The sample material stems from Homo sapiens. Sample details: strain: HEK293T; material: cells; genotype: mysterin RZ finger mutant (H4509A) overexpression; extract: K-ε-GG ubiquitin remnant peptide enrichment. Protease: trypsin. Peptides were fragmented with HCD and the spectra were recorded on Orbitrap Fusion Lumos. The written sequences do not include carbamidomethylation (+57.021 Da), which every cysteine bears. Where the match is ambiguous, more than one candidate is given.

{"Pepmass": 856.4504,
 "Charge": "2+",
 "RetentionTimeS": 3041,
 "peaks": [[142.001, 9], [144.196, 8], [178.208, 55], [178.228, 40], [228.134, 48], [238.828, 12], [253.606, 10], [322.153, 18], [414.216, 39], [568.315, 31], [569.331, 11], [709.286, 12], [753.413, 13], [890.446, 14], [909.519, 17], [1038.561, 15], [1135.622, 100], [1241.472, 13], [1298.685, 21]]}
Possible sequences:
1) VQWYPEGVK(+114.04)QHVK	highly likely
Monoisotopic mass: 1710.8842 Da; Error: +1.2 ppm; Organism: Homo sapiens; Observed mass: 1710.886 Da
Matched peaks: b2 = 228.134, b3 = 414.216, y9++ = 568.315, y7 = 909.519, y8 = 1038.561, y9 = 1135.622, y10 = 1298.685